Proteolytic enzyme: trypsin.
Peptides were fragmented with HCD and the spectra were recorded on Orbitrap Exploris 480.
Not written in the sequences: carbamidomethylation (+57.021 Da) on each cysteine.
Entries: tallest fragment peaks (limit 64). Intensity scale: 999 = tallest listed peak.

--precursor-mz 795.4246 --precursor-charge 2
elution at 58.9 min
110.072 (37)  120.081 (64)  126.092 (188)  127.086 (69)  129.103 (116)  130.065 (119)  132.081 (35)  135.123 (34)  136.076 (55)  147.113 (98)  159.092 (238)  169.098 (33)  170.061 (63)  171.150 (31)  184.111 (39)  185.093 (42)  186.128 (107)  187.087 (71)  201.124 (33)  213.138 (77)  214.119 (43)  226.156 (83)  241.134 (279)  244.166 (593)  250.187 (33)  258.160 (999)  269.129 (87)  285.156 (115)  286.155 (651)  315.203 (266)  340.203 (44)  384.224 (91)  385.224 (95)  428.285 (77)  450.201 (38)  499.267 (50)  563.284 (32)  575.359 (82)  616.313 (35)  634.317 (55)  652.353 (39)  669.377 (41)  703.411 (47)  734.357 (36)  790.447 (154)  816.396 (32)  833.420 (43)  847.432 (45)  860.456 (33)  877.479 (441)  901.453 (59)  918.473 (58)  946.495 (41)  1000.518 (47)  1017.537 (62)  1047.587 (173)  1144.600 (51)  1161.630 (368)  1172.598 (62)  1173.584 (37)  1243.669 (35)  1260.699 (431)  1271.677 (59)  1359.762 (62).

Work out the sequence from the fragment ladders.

The precursor is at m/z 795.4246, its charge is 2+, and its neutral mass is 1588.835 Da.

y ladder, read from the C-terminal end, beginning with water plus a proton (19.018):
y1 147.113: +128.095 = K
y2 244.166: +97.053 = P
y3 315.203: +71.037 = A
y4 428.285: +113.082 = L/I
y5 575.359: +147.074 = F
y6 703.411: +128.052 = Q
y7 790.447: +87.036 = S
y8 877.479: +87.032 = S
From the last y ion to the intact peptide (MH+): 712.36 = a stretch that the mass alone does not identify

From a start of one proton (1.007), the b ions read from the N-terminal end:
b2 286.155: +285.148 = maybe E + R, or V + W; order not shown
b3 385.224: +99.069 = V
b4 499.267: +114.043 = N

Between the cleavages of b 499.267 and y 877.479, by the precursor mass: 214.10 = maybe D + V; order not shown

So far the sequence reads (285.148 Da)VN(214.10 Da)SSQFLAPK, with masses in place of the unread parts. Read L as L or I.

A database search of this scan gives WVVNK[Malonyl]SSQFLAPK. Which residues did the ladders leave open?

- WV: calculated 285.148, observed 285.148
- K[Malonyl]: calculated 214.095, observed 214.10
Whole peptide: calculated 1588.825 Da, measured 1588.835.

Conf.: high
Peak labels: a2+ 258.16; b2+ 286.16; y2+ 244.17; y8+ 877.48; y3+ 315.20; immonium W 159.09; y7+ 790.45; y1-H2O+ 129.10; y1+ 147.11; b3+ 385.22; y2-H2O+ 226.16; y5+ 575.36; y4+ 428.29; immonium F 120.08; b4+ 499.27; y6+ 703.41; internal VN 214.12; internal SSQF 450.20; internal AP 169.10; y8-NH3+ 860.46